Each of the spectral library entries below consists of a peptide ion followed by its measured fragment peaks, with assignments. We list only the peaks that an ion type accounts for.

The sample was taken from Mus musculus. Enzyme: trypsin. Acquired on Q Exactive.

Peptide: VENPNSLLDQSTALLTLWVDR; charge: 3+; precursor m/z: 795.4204
175.1190 26 y1
185.1290 6 internal AL
187.1440 12 internal LT-CO
201.1240 31 a2
215.1400 11 internal LT
229.1180 43 b2
244.0920 16 internal EN
290.1460 6 y2
343.1610 33 b3
357.1770 4 internal LDQ
389.2140 21 y3
412.2190 4 internal PNSL
575.2930 61 y4
640.3320 11 internal PNSLLD
688.3750 37 y5
754.3690 24 b7
789.4260 100 y6
867.4580 16 b8
902.5100 69 y7
982.4860 13 b9
1015.5900 34 y8
1086.6300 32 y9
1187.6801 14 y10
1274.7100 11 y11
How sure: secure, 99%

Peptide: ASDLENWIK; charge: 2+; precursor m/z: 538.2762
102.0550 14 imm. E
129.1020 23 y1-H2O
130.0860 26 y1-NH3
131.0820 100 a2
141.0660 22 b2-H2O
147.1130 56 y1
159.0770 72 b2
159.0920 46 imm. W
175.0710 8 internal SD-CO
201.1230 57 internal DL-CO
203.0660 16 internal SD
229.1180 15 internal DL
244.0930 14 internal EN
256.0920 45 b3-H2O
260.1970 24 y2
274.1030 46 b3
430.1690 12 internal ENW
446.2790 13 y3
472.2020 10 internal DLEN
560.3200 35 y4
671.3510 8 y5-H2O
689.3620 73 y5
802.4460 58 y6
917.4720 71 y7
986.4930 8 y8-H2O
1004.5000 31 y8
How sure: secure, 99%

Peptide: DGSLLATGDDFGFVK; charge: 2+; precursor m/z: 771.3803
120.0810 39 imm. F
129.1020 16 y1-H2O
130.0870 13 y1-NH3
145.0610 4 a2
147.1130 18 y1
173.0560 9 b2
173.1290 18 internal SL-CO
183.1130 11 internal SL-H2O
199.1810 8 internal LL-CO
201.1240 13 internal SL
227.1750 10 internal LL
242.0770 36 b3-H2O
246.1810 11 y2
260.0870 72 b3
345.1760 14 a4
355.1610 46 b4-H2O
373.1710 33 b4
393.2510 4 y3
450.2720 12 y4
458.2600 11 a5
468.2440 4 b5-H2O
486.2560 9 b5
597.3410 17 y5
712.3620 13 y6
827.3950 4 y7
884.4200 39 y8
985.4650 63 y9
1056.5000 100 y10
1169.5900 50 y11
How sure: secure, 99%

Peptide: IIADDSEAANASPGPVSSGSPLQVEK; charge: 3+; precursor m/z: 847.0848
186.0870 6 internal AN
197.1280 8 internal PV
199.1810 37 a2
227.1760 21 b2
258.1450 6 y2-H2O
276.1550 8 y2
339.2030 6 internal PLQ
351.2030 15 internal PGPV
375.2260 6 y3
438.2330 6 internal PGPVS
503.2820 3 y4
614.3330 21 y12++
642.8410 3 y13++
682.3650 3 y14-H2O++
691.3700 100 y14++
713.4200 20 y6
734.8840 14 y15++
744.3420 6 b7
800.4530 7 y7
815.3780 10 b8
857.4730 24 y8
886.4140 9 b9
944.5050 28 y9
1000.4600 12 b10
1031.5400 51 y10
1071.4900 12 b11
1130.6000 6 y11
1141.5100 6 b12-NH3
1158.5300 3 b12
1227.6700 18 y12
1284.6700 14 y13
1381.7300 39 y14
1468.7700 3 y15
How sure: probable, 90%